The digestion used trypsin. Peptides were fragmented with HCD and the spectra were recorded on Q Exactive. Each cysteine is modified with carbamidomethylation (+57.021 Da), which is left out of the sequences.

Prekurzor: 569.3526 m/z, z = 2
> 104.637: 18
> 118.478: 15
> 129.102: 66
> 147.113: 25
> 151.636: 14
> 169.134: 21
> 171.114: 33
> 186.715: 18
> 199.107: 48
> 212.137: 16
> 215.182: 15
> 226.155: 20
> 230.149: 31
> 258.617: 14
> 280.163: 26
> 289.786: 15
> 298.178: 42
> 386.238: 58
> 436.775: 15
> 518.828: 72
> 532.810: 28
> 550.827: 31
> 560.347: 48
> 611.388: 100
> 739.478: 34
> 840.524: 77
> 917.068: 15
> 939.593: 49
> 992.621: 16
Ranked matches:
1) TPVTKPKPAAK	very strong
Mods: none
Explained intensity: 76%
Bond coverage: 7 of 10
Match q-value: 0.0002
Order not shown by the fragments: P6-K7, P8-A10
Peak assignments:
129.102	y(1)-H2O
147.113	y(1)
171.114	a(2)
199.107	b(2)
212.137	internal TK-H2O
226.155	internal KP
230.149	internal TK
280.163	b(3)-H2O
298.178	b(3)
386.238	y(4)
518.828	y(10)++
560.347	prec-H2O++
611.388	y(6)
739.478	y(7)
840.524	y(8)
939.593	y(9)